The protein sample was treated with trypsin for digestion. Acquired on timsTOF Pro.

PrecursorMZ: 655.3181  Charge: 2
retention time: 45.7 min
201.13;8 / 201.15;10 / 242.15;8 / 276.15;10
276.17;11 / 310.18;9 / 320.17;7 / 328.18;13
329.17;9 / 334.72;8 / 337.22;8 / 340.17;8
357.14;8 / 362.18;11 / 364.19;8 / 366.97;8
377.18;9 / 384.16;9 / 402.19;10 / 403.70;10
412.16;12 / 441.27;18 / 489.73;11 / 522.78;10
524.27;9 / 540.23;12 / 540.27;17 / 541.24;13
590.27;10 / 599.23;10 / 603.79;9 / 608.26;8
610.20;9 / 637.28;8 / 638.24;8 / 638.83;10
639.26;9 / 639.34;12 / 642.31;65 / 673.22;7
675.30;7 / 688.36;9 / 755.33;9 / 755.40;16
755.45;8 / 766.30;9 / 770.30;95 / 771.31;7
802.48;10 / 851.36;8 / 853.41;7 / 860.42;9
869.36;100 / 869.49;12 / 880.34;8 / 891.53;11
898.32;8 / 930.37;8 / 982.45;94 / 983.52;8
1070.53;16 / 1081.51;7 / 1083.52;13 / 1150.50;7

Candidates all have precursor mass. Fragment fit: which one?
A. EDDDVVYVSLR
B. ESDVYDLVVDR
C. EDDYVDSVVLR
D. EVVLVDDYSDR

D, i.e. EVVLVDDYSDR. A count of matched b and y ions gives 0 for A, 0 for B, 0 for C and 8 for D.

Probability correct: 99%
Annotated peaks:
201.13 a2+
310.18 b3-H2O+
328.18 b3+
377.18 y3+
441.27 b4+
540.23 y4+
638.24 y5-NH3+
770.30 y6+
851.36 y7-H2O+
869.36 y7+
982.45 y8+
1081.51 y9+